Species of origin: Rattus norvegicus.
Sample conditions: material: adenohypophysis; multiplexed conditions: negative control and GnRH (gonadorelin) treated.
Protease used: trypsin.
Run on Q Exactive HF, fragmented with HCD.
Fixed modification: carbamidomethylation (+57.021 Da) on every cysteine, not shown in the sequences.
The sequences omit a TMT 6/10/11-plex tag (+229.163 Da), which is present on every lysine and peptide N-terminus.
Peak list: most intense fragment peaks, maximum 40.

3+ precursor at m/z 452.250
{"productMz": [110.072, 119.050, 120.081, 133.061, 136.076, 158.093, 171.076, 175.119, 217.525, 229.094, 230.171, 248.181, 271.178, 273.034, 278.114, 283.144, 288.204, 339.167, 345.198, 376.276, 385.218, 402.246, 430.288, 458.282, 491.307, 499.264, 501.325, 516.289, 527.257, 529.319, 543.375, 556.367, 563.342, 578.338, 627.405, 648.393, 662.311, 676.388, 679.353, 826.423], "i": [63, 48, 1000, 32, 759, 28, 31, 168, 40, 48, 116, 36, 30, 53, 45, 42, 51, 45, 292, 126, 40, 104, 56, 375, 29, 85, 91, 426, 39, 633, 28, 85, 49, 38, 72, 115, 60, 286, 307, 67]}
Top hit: DLAFYNNIR
Match confidence: high
Mods: only the fixed ones | Monoisotopic mass: 1353.7244 Da | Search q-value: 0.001 | Taxon: Rattus norvegicus
Labelled peaks: 120.08 F immonium, 136.08 Y immonium, 529.32 b_3, 516.29 y_4, 458.28 b_2, 679.35 y_5, 345.20 b_1, 676.39 b_4, 175.12 y_1, 230.17 whole tag, 648.39 a_4, 402.25 y_3, 501.33 a_3, 499.26 y_4-NH3, 826.42 y_6, 430.29 a_2, 288.20 y_2, 229.09 NN internal, 278.11 YN internal, 385.22 y_3-NH3, 271.18 y_2-NH3, 158.09 y_1-NH3